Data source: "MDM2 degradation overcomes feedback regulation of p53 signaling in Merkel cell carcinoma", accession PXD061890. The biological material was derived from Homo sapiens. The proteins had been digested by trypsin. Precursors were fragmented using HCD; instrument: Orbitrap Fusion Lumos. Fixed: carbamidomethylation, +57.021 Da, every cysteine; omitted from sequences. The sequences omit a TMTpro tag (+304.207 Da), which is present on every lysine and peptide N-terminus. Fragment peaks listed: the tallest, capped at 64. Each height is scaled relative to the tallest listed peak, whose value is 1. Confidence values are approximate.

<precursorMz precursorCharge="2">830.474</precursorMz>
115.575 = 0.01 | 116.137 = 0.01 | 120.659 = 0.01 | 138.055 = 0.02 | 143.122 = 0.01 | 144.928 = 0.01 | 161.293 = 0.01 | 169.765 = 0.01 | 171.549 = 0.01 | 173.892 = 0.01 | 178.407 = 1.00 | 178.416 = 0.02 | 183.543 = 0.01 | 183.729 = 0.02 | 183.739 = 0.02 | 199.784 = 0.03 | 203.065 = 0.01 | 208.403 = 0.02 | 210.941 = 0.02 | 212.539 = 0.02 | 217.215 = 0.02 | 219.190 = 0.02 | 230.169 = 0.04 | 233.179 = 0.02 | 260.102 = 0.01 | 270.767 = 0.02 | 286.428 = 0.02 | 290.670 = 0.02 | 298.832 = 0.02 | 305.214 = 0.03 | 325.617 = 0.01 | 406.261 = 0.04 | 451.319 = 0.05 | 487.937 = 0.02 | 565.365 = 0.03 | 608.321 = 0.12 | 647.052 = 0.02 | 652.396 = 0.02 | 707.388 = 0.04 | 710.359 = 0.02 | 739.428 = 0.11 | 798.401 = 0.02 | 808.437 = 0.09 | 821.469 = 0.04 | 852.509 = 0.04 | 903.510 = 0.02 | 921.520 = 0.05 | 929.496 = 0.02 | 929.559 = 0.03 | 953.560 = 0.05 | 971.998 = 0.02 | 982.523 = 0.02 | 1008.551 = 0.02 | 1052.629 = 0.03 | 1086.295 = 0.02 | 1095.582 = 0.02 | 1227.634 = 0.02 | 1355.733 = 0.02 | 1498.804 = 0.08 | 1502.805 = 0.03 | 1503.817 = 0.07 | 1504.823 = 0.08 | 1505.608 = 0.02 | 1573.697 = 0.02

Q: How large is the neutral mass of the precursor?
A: 1658.933 Da, calculated as (m/z − 1.00728) × 2.

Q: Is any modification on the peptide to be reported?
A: No, none to report.

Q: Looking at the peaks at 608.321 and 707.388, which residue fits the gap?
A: They sit 99.067 apart, and that matches valine (V) (residue mass 99.068).

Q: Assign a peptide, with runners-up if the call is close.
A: TSDVTISSNK [99%]

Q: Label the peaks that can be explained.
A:
305.21 cleaved tag
406.26 b1
451.32 y1
565.37 y2
608.32 b3
652.40 y3
707.39 b4
739.43 y4
808.44 b5
821.47 parent-H2O^2
852.51 y5
903.51 b6-H2O
921.52 b6
953.56 y6
1008.55 b7
1052.63 y7
1095.58 b8

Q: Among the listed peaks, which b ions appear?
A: b1, b3, b4, b5, b6, b7 and b8.

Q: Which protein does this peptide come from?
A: Nuclear receptor corepressor 1 (NCOR1, O75376), residues 1502 to 1511.

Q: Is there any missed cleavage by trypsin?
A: No, none.